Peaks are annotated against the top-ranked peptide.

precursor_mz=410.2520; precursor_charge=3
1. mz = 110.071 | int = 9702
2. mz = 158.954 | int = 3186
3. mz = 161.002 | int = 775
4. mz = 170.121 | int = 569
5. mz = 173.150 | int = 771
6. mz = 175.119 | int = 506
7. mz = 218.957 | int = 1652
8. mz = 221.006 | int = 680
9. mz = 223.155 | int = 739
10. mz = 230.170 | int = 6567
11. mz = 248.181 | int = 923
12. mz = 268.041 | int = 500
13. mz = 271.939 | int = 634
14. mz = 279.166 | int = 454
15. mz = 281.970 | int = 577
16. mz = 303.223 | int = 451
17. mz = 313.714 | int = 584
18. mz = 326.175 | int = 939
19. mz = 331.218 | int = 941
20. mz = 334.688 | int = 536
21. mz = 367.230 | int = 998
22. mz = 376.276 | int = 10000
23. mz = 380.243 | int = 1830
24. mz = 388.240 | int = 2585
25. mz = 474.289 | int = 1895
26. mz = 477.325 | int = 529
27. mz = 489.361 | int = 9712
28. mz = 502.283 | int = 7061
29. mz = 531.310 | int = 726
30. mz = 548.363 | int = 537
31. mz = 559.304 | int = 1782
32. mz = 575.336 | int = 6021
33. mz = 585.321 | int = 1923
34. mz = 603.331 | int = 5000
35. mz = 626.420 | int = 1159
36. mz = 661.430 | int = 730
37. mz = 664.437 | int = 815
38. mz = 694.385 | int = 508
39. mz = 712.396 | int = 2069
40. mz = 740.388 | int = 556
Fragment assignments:
  110.071 imm(H)
  230.170 tag ion
  303.223 a1
  313.714 y3²⁺
  331.218 b1
  376.276 y1
  388.240 b2
  474.289 a3
  489.361 y2
  502.283 b3
  575.336 a4
  585.321 b4-H2O
  603.331 b4
  626.420 y3
  712.396 a5
  740.388 b5
Candidate: (tmt)-TGNTHLK(tmt), secure, 99%
Precursor mass error: +0.0 ppm
Bond coverage: 6 of 6
Protein: Rap guanine nucleotide exchange factor 6 (RAPGEF6, A0A8C0SGK1)
Protein's organism: Canis lupus
Measured neutral mass: 1227.734 Da
Residues whose order the peaks leave open: none

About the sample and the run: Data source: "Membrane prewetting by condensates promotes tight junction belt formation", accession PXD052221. Biological source: Canis lupus familiaris. Sample details: strain: MDCK-II. The digesting enzyme was trypsin. The peptides were measured on Orbitrap Fusion Lumos.